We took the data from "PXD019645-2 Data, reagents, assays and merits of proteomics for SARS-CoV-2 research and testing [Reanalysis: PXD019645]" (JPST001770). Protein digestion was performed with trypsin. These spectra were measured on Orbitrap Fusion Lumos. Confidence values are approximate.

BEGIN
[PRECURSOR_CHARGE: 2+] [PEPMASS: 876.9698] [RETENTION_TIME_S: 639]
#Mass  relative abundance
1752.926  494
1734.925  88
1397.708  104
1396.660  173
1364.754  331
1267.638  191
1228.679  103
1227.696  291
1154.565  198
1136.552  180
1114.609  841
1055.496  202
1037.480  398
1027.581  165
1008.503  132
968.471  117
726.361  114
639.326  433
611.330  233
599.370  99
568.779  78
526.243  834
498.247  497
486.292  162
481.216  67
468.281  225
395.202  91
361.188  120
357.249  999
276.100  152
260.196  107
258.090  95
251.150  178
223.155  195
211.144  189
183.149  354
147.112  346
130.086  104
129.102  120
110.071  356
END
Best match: MSGLHISGGQSVLEPIK
Reliability: 0.99
PTMs: none
Formula: C76H129N21O24S
Monoisotopic mass: 1751.9240 Da
Matched intensity: 92%
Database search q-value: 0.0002
Ions assigned: y3 357.249, y11 1114.609, b5 526.243, a5 498.247, parent 1752.926, b6 639.326, b11-18 1037.480, immonium H 110.071, int. PI-28 183.149, y1 147.112, y13 1364.754, y12 1227.696, a6 611.330, y4-18 468.281, b11 1055.496, b12 1154.565, int. LH-28 223.155, b13 1267.638, int. PI 211.144, b12-18 1136.552, int. LH 251.150, y10 1027.581, y4 486.292, b3 276.100, y1-18 129.102, b10 968.471, b7 726.361, y2 260.196, y1-17 130.086, y5 599.370, b3-18 258.090, int. SGLH 395.202, b12-18^2+ 568.779